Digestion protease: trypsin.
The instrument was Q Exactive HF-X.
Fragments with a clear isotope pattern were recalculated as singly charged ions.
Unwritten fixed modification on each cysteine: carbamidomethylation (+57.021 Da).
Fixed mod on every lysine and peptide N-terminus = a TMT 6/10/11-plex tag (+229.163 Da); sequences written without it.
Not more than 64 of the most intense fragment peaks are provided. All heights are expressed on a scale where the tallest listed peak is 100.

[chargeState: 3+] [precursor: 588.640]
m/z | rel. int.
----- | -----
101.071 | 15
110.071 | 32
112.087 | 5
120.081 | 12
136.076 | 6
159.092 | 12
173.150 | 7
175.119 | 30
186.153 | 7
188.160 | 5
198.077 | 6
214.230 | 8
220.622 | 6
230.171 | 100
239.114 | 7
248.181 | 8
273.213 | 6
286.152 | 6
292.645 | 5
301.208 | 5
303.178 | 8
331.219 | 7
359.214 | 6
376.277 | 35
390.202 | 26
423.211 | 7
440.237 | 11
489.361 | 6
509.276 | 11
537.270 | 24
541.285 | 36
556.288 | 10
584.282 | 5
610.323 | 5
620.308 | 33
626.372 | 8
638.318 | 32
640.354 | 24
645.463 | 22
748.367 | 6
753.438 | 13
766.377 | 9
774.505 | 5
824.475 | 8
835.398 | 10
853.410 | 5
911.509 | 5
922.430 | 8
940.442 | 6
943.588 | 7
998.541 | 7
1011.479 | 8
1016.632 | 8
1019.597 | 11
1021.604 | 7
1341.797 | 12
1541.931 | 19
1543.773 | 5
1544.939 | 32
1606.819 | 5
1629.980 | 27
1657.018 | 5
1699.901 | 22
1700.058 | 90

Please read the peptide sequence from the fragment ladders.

In neutral form, the 3+ precursor at m/z 588.640 has a mass of 1762.898 Da.

Here is the y series, read from the C-terminus and starting from water plus a proton (19.018):
y1 175.119: +156.101 = R
y2 303.178: +128.059 = Q
y3 440.237: +137.059 = H
y4 541.285: +101.048 = T
y5 640.354: +99.069 = V
y6 753.438: +113.084 = L/I
y7 824.475: +71.037 = A
y8 911.509: +87.034 = S
y9 998.541: +87.032 = S
What is left from the last y ion to MH+: 765.36 = a gap (residues unknown)

b-ion series, N-terminus onward, starting at 1.007 (a proton):
b1 390.202: +389.195 = C(+57.02) with the terminal +229.16
b2 537.270: +147.068 = F
b3 638.318: +101.048 = T
b4 766.377: +128.059 = Q
b5 853.410: +87.033 = S
b6 940.442: +87.032 = S
b7 1011.479: +71.037 = A

Matched peptide: CFTQSSALVTHQR. Calculated mass: 1762.899 Da. The masses do not tell L from I, so that choice is not read from the ladders.

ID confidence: almost certain, 99%
Fragment assignments:
  101.071 Imm-Q
  110.071 Imm-H
  112.087 Imm-R-NH3
  120.081 Imm-F
  175.119 y1
  220.622 y3^2+
  230.171 intact tag
  239.114 int(TH)
  286.152 y2-NH3
  303.178 y2
  390.202 b1
  423.211 y3-NH3
  440.237 y3
  509.276 a2
  537.270 b2
  541.285 y4
  610.323 a3
  620.308 b3-H2O
  638.318 b3
  640.354 y5
  748.367 b4-H2O
  753.438 y6
  766.377 b4
  824.475 y7
  835.398 b5-H2O
  853.410 b5
  911.509 y8
  922.430 b6-H2O
  940.442 b6
  998.541 y9
  1011.479 b7